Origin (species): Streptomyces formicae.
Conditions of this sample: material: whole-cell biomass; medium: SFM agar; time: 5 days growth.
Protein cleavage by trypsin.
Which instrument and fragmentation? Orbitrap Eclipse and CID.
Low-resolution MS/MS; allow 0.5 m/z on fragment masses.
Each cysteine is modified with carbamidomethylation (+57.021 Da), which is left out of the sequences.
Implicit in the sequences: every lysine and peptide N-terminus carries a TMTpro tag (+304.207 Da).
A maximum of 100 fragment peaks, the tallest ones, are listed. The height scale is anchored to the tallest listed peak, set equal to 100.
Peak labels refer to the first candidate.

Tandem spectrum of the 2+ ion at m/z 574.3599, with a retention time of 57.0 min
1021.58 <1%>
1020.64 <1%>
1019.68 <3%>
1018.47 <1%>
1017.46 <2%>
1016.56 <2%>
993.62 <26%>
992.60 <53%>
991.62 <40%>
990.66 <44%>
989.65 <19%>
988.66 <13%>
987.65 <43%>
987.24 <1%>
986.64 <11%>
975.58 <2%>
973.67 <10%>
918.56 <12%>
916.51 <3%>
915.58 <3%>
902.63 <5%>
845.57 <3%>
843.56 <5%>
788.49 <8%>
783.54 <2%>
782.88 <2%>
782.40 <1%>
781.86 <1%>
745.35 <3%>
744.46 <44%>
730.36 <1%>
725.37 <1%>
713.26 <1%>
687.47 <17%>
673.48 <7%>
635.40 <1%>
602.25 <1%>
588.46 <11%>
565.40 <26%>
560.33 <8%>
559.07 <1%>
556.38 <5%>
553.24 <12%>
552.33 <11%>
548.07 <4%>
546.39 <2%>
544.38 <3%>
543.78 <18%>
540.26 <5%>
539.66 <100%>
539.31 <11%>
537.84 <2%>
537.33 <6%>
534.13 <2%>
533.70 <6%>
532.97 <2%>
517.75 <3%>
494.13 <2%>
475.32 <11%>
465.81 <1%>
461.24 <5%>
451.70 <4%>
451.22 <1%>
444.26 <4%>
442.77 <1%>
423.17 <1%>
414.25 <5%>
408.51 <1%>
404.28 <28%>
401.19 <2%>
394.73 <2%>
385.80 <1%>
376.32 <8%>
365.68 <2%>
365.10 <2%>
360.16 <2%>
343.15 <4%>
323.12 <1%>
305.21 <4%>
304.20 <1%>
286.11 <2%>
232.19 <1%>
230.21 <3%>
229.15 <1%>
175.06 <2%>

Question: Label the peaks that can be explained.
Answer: [(175.06, "y1 +R"), (360.16, "y4 +GGA"), (461.24, "y5 +T"), (560.33, "y6 +V"), (673.48, "y7 +I"), (744.46, "y8 +A"), (404.28, "b1 +V"), (475.32, "b2 +A"), (588.46, "b3 +I"), (687.47, "b4 +V"), (788.49, "b5 +T"), (845.57, "b6 +G"), (902.63, "b7 +G"), (973.67, "b8 +A"), (343.15, "y4-NH3"), (444.26, "y5-NH3"), (376.32, "a1"), (565.40, "p-H2O²⁺"), (745.35, "y8+i")]

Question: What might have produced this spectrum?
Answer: VAIVTGGAR 0.99

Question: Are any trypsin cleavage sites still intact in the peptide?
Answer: The peptide contains none.

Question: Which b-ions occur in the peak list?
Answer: b1, b2, b3, b4, b5, b6, b7 and b8.

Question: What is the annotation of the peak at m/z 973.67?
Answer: For m/z 973.67, the assignment is b8: the first 8 residues (VAIVTGGA), charge 1+.

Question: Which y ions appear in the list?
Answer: y1, y4, y5, y6, y7 and y8.